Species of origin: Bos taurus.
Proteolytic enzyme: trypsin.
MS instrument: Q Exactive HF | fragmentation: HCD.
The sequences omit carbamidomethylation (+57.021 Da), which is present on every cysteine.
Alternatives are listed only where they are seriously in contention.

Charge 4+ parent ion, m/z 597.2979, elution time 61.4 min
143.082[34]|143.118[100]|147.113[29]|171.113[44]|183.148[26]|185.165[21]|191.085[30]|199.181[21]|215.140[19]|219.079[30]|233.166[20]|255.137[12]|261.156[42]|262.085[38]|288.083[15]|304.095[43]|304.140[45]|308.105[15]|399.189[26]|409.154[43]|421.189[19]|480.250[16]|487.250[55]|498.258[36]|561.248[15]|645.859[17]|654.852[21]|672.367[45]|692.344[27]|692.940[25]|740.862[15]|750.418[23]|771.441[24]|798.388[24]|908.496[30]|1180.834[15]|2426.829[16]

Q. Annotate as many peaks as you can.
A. 147.113 [y(1) +K], 261.156 [y(2) +N], 487.250 [y(4) +PE], 672.367 [y(6) +GK], 771.441 [y(7) +V], 908.496 [y(8) +H], 654.852 [y(12) 2+], 798.388 [y(15) 2+ +DGD], 171.113 [b(2) +GI], 692.344 [b(6)], 561.248 [b(5)-H2O], 143.118 [a(2)], 215.140 [int IT], 262.085 [int TC], 288.083 [int DGD], 308.105 [int CF], 409.154 [int TCF], 421.189 [int CFL]

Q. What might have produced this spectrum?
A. GITCFLVDGDTEGLHVGKPENK (confident, 99%)

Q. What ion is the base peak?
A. m/z 143.118, ion a(2), the first 2 residues (GI), charge 1+, minus CO.

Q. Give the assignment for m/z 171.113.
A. At m/z 171.113 the ion is b(2), which denotes the first 2 residues (GI), charge 1+.

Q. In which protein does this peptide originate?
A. Short/branched chain specific acyl-CoA dehydrogenase, mitochondrial (ACADSB, Q5EAD4), residues 231 to 252.

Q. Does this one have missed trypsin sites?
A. No missed cleavages.